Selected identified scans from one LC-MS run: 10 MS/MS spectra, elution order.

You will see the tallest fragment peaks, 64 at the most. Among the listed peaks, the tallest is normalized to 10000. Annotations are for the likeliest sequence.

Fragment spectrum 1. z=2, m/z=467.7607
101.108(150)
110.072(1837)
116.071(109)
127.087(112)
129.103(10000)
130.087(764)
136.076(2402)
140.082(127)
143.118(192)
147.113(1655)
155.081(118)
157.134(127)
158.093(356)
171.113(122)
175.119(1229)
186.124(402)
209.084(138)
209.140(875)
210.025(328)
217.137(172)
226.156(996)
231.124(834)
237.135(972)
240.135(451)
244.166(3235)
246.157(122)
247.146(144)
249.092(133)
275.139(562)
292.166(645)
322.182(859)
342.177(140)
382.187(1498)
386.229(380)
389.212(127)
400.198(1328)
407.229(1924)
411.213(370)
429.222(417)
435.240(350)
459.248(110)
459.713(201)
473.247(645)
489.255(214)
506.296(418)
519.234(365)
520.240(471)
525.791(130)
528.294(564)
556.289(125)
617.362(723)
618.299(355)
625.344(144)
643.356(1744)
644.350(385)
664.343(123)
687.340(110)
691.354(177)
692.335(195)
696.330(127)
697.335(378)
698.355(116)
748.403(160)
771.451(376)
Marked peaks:
y1: 147.113
y2: 244.166
y3: 407.229
y4: 506.296
y5: 643.356
y5++: 322.182
y6: 771.451
y6++: 386.229
b2: 292.166
b3: 429.222
b4: 528.294
b5: 691.354
y1-H2O: 129.103
y1-NH3: 130.087
y2-H2O: 226.156
b2-NH3: 275.139
b3-H2O: 411.213
p-NH3++: 459.248
int. HV-CO: 209.140
int. HV: 237.135
int. HVY: 400.198
Imm-K: 101.108
Imm-H: 110.072
Imm-Y: 136.076
Top candidate: YKHVYPK
Assignment confidence: 99%
Alternatives: none found
Mods: none; Protein: Acyl-coenzyme A diphosphatase NUDT19 (NUDT19, A8MXV4); Neutral mass: 933.507 Da

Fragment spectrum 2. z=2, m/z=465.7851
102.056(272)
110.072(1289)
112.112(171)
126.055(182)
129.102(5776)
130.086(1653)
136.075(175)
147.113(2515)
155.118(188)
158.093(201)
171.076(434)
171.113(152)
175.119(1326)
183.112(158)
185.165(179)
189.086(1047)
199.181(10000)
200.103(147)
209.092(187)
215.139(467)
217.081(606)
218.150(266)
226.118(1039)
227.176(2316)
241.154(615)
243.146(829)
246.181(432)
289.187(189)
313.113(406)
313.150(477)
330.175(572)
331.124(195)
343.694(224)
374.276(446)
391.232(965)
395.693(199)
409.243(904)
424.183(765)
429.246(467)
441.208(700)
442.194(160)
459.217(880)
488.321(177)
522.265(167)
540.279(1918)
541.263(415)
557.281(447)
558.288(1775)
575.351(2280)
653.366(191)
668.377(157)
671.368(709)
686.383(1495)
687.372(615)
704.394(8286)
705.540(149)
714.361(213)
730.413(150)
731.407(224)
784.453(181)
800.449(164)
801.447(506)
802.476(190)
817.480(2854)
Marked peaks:
y1: 147.113
y2: 246.181
y3: 374.276
y4: 488.321
y5: 575.351
y6: 704.394
y7: 817.480
y7++: 409.243
b2: 227.176
b7: 784.453
y1-H2O: 129.102
y1-NH3: 130.086
y6-H2O: 686.383
y6-NH3: 687.372
y6-H2O++: 343.694
y7-NH3: 800.449
a2: 199.181
int. ES-CO: 189.086
int. ES: 217.081
int. NK: 243.146
int. ESN-H2O: 313.113
int. SNK: 330.175
int. ESN: 331.124
int. SNKV: 429.246
int. ESNK: 459.217
Imm-E: 102.056
Top candidate: IIESNKVK
Assignment confidence: 99%
Alternatives: none found
Mods: none; Protein: Alpha-methylacyl-CoA racemase (AMACR, Q9UHK6); Neutral mass: 929.556 Da

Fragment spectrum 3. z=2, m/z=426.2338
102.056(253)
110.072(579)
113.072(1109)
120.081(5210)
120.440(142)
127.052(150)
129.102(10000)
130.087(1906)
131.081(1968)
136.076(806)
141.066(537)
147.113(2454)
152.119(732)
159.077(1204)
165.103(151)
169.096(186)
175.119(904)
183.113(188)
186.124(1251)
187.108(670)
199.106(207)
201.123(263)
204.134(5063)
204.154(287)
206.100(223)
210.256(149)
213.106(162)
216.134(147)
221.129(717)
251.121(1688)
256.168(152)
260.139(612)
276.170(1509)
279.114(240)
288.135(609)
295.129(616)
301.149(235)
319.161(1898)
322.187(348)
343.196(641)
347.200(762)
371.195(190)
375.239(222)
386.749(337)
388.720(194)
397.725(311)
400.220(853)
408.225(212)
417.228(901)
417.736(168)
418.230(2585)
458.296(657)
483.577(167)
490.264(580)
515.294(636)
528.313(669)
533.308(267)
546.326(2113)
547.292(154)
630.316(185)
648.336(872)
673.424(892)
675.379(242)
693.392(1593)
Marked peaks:
y1: 147.113
y2: 204.134
y3: 319.161
y4: 418.230
y5: 546.326
y6: 693.392
y6++: 347.200
y7++: 397.725
b2: 159.077
b5: 533.308
b6: 648.336
y1-H2O: 129.102
y1-NH3: 130.087
y2-H2O: 186.124
y2-NH3: 187.108
y3-H2O: 301.149
y4-H2O: 400.220
y5-H2O: 528.313
y6-H2O: 675.379
y7-H2O++: 388.720
b2-H2O: 141.066
b3-H2O: 288.135
b5-H2O: 515.294
a2: 131.081
p-H2O++: 417.228
int. FK: 276.170
int. KVD: 343.196
int. FKV: 375.239
int. FKVD: 490.264
Imm-F: 120.081
Top candidate: GTFKVDGK
Assignment confidence: 99%
Alternatives: none found
Mods: none; Protein: Galactose mutarotase (GALM, Q96C23); Neutral mass: 850.453 Da

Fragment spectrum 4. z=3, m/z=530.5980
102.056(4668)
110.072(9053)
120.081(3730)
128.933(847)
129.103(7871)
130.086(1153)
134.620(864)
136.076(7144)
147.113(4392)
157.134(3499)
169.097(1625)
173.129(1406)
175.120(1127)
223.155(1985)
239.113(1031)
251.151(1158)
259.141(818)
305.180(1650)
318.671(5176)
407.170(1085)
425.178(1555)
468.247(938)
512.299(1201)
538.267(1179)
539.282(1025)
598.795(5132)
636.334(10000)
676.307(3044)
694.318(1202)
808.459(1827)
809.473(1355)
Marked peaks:
y1: 147.113
y3: 305.180
y4: 468.247
y5: 539.282
y6: 636.334
y6++: 318.671
b4: 425.178
b5: 538.267
y1-H2O: 129.103
y1-NH3: 130.086
b4-H2O: 407.170
b7-H2O: 694.318
int. PA: 169.097
int. HT: 239.113
Imm-E: 102.056
Imm-H: 110.072
Imm-Y: 136.076
Top candidate: ADHTLSSLEPAYSAK
Assignment confidence: 99%
Alternatives: none found
Mods: none; Protein: BRO1 domain-containing protein BROX (BROX, Q5VW32); Neutral mass: 1588.772 Da

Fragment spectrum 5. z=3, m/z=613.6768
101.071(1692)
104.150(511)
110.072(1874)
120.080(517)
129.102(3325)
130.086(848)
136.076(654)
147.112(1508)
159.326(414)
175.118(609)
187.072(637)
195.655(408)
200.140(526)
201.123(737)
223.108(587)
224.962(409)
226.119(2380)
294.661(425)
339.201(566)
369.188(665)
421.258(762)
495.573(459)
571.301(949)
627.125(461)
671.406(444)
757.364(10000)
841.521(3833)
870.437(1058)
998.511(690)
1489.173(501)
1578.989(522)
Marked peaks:
y1: 147.112
y7: 841.521
y7++: 421.258
b4: 571.301
b6: 757.364
b7: 870.437
b8: 998.511
y1-H2O: 129.102
y1-NH3: 130.086
int. AD: 187.072
int. QP: 226.119
int. LQP: 339.201
Imm-Q: 101.071
Top candidate: RWEVADLQPQLKIDK
Assignment confidence: 90%
Alternatives: none found
Mods: none; Protein: Cytochrome b-c1 complex subunit 2, mitochondrial (UQCRC2, P22695); Neutral mass: 1838.009 Da

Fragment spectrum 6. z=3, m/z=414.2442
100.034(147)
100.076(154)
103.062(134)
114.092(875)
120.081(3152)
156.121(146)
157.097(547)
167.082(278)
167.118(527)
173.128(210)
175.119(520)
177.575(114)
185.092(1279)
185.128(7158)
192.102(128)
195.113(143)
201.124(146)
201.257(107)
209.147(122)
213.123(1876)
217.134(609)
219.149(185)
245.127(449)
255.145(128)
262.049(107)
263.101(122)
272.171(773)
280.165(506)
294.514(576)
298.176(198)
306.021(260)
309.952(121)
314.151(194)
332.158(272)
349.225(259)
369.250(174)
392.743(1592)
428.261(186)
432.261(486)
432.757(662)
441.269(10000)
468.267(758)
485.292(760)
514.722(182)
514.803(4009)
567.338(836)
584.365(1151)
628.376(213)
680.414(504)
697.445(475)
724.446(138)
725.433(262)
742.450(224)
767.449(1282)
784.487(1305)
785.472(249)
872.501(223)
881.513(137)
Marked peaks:
y1: 175.119
y2: 272.171
b2: 201.124
b6: 628.376
b7: 784.487
b7++: 392.743
y2-NH3: 255.145
y3-NH3++: 192.102
b7-NH3: 767.449
a2: 173.128
Top candidate: VTIRASRGQPR
Assignment confidence: 90%
Alternatives: none found
Mods: none; Protein: Pogo transposable element with ZNF domain (POGZ, Q7Z3K3); Neutral mass: 1239.711 Da

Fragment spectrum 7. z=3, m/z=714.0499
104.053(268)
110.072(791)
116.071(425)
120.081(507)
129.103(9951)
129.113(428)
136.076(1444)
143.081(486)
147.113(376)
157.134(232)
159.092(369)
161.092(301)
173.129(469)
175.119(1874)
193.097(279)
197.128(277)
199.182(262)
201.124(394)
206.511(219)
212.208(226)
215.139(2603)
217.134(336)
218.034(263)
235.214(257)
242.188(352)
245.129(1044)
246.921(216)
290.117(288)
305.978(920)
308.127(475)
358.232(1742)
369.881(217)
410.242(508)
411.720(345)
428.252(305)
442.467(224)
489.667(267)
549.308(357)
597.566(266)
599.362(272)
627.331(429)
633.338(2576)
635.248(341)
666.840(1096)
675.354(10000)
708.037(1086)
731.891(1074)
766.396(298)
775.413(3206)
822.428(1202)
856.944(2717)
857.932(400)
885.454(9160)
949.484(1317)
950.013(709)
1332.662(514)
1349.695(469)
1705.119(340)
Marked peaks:
y1: 175.119
y6++: 358.232
y12: 1349.695
y12++: 675.354
y13++: 731.891
y14++: 775.413
y15++: 856.944
y16++: 885.454
y17+++: 633.338
b4: 428.252
y5-NH3: 599.362
y12-NH3: 1332.662
y12-NH3++: 666.840
b4-H2O: 410.242
a2: 215.139
p-H2O+++: 708.037
int. SI-CO: 173.129
int. SI: 201.124
int. PF-CO: 217.134
int. LK: 242.188
int. PF: 245.129
int. GYS: 308.127
int. PFMGSD: 635.248
Imm-M: 104.053
Imm-F: 120.081
Imm-R: 129.113
Imm-Y: 136.076
Top candidate: ELKGYSIPFMGSDVSVVRR
Assignment confidence: 90%
Alternatives: none found
Mods: none; Protein: Saccharopine dehydrogenase-like oxidoreductase (SCCPDH, Q8NBX0); Neutral mass: 2139.128 Da

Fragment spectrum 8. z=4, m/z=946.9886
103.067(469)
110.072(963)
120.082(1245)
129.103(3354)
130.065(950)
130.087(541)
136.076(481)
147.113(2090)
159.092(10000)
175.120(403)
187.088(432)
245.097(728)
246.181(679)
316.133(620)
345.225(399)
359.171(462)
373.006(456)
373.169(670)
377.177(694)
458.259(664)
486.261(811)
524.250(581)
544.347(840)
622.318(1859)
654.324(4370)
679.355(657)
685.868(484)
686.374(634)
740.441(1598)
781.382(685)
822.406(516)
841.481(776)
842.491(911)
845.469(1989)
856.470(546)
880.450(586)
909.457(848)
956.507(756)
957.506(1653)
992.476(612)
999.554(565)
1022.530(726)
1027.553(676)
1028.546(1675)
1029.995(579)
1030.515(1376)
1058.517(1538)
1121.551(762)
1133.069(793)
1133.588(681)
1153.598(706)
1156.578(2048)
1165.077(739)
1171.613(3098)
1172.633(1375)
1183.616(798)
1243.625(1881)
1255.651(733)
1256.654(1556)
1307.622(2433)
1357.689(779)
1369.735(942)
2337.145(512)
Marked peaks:
y1: 147.113
y2: 246.181
y5: 544.347
y8: 845.469
y12: 1307.622
y12++: 654.324
y20++: 1121.551
y21++: 1165.077
b4: 373.169
b5: 486.261
b8: 856.470
b10: 1058.517
b11: 1171.613
b12: 1357.689
b12++: 679.355
y1-H2O: 129.103
y1-NH3: 130.087
y12-CH4SO: 1243.625
y12-CH4SO++: 622.318
y21-CH4SO++: 1133.069
y21-NH3++: 1156.578
b11-H2O: 1153.598
a5: 458.259
int. PM(+15.99): 245.097
int. PM(+15.99)A: 316.133
Imm-H: 110.072
Imm-W: 159.092
Top candidate: LGSDIKLEDSLWVSLTDQHVQLPM(+15.99)AM(+15.99)TAENLAVK
Assignment confidence: 90%
Alternatives: none found
Mods: oxidation on M24 and oxidation on M26; Protein: 3-ketoacyl-CoA thiolase, mitochondrial (ACAA2, P42765); Neutral mass: 3783.925 Da

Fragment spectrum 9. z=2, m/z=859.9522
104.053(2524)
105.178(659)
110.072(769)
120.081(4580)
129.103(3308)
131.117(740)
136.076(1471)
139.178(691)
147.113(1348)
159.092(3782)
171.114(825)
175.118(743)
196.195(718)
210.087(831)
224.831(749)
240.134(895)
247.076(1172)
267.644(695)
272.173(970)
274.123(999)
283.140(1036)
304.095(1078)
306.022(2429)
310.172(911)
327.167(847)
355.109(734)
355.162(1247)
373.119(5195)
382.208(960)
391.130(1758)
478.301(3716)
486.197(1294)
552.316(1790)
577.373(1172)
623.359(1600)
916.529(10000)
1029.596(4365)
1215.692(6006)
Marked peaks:
y1: 147.113
y4: 478.301
y5: 577.373
y9: 916.529
y10: 1029.596
y11: 1215.692
b2: 247.076
b3: 304.095
b4: 391.130
y1-H2O: 129.103
b4-H2O: 373.119
b5-H2O: 486.197
int. LG: 171.114
int. PNA: 283.140
int. LGPN: 382.208
Imm-M: 104.053
Imm-F: 120.081
Imm-W: 159.092
Top candidate: MDGSIWLGPNAVLAFK
Assignment confidence: 99%
Alternatives: none found
Mods: none; Protein: L-2-hydroxyglutarate dehydrogenase, mitochondrial (L2HGDH, Q9H9P8); Neutral mass: 1717.890 Da

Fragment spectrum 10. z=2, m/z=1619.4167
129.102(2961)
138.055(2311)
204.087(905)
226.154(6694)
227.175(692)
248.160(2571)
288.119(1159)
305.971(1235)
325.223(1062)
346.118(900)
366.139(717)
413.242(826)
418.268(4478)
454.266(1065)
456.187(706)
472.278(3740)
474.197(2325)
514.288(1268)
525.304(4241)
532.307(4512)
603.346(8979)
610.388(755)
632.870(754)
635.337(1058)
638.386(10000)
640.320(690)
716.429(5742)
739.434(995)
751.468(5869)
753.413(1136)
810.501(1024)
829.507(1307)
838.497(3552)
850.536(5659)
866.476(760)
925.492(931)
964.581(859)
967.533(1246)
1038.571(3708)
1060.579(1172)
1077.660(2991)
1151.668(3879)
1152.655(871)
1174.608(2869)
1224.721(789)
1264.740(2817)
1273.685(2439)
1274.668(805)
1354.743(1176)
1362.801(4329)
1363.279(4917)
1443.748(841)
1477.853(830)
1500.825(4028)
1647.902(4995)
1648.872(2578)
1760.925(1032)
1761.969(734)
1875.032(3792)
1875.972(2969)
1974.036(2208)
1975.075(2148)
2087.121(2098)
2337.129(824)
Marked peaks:
y2: 248.160
y4: 418.268
y5: 532.307
y6: 603.346
y7: 716.429
y8: 829.507
y10: 1060.579
y11: 1174.608
y12: 1273.685
y15: 1500.825
y16: 1647.902
y18: 1875.032
y26++: 1362.801
b2: 227.175
b5: 514.288
b7: 739.434
b8: 838.497
b9: 967.533
b10: 1038.571
b11: 1151.668
b12: 1264.740
b14: 1477.853
y1-H2O: 129.102
int. PK: 226.154
int. TAD: 288.119
int. PKV: 325.223
int. NC(+57.02)A: 346.118
int. PKVE: 454.266
int. PKVEA: 525.304
int. PKVEAI: 638.386
Top candidate: LLTADPKVEAILVNIFGGIVNC(+57.02)AIIANGITK
Assignment confidence: 99%
Alternatives: none found
Mods: carbamidomethylation on C22; Protein: Succinate--CoA ligase [GDP-forming] subunit beta, mitochondrial (SUCLG2, Q96I99); Neutral mass: 3236.819 Da

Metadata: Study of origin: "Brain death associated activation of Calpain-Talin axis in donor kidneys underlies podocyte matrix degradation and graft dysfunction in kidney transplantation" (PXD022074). The sample is from Homo sapiens. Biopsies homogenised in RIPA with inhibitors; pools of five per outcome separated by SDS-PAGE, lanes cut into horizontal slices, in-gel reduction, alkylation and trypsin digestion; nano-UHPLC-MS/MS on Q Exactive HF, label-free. Proteins were subjected to digestion with trypsin. Note that the instrument was Q Exactive HF.